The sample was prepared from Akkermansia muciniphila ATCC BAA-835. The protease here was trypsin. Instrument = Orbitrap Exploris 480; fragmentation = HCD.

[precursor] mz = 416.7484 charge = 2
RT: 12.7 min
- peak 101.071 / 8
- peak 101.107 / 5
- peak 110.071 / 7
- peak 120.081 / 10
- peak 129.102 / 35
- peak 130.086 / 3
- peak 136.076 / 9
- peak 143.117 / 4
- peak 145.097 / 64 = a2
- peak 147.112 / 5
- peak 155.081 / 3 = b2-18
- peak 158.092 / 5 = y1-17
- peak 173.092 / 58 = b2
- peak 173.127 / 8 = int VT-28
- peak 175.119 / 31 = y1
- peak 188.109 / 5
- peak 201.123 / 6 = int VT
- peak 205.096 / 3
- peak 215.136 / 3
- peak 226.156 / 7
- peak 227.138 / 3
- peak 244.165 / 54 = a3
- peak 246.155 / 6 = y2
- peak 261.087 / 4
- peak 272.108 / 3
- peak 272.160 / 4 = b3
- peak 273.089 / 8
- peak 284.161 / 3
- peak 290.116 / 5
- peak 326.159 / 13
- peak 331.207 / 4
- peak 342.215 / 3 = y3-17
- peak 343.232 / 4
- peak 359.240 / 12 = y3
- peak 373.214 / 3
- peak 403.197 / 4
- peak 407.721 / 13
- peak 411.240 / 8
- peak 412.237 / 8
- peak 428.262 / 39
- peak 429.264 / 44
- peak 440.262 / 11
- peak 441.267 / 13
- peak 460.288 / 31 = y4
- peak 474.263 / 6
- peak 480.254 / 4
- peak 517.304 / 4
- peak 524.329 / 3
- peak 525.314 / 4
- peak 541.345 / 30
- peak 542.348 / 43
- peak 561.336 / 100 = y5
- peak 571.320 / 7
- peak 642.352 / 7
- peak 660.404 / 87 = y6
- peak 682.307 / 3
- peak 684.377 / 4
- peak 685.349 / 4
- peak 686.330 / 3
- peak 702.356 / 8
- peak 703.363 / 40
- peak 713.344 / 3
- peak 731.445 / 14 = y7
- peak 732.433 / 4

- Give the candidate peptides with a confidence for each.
  TAVTTLAR (0.99)